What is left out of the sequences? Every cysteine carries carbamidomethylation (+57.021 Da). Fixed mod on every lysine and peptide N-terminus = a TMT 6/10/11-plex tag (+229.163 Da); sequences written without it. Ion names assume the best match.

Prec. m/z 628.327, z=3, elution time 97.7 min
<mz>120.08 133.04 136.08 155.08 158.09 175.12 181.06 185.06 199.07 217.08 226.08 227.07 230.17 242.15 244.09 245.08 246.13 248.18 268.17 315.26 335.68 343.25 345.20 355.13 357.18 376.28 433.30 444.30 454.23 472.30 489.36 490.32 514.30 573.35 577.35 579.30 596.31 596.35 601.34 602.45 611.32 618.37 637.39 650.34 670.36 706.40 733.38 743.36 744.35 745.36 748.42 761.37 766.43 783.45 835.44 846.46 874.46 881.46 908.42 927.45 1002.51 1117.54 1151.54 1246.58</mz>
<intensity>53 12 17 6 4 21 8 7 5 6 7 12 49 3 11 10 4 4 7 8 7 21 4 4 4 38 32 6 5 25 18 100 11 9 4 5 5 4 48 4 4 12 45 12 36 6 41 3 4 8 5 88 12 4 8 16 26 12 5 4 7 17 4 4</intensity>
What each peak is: y1 +K = 376.28 | y2 +G = 433.30 | y3 +G = 490.32 | y4 +F = 637.39 | y5 +E = 766.43 | y6 +D = 881.46 | b1 +L = 343.25 | b2 +E = 472.30 | b3 +E = 601.34 | b4 +C = 761.37 | b5 +I = 874.46 | b6 +Q = 1002.51 | b7 +D = 1117.54 | b8 +E = 1246.58 | y5-H2O = 748.42 | b4-H2O = 743.36 | a1 = 315.26 | a2 = 444.30 | a3 = 573.35 | a4 = 733.38 | a5 = 846.46 | DE-CO internal = 217.08 | DE-H2O internal = 227.07 | IQ internal = 242.15 | QD internal = 244.09 | DE internal = 245.08 | IQD internal = 357.18 | F immonium = 120.08 | C(cam) immonium = 133.04 | cleaved tag = 230.17
First choice: LEECIQDEFGGK
Assignment confidence: firm, 99%
Bond coverage: 11 of 11; Protein's organism: Mus musculus; Order not fixed by the main ion series: none

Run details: Taxonomy: Mus musculus. Experimental condition: material: spinal cord, Triton X-100 insoluble fraction; extract: 0.5% Triton X-100 insoluble fraction. Protease used: trypsin. MS instrument: Orbitrap Fusion Lumos.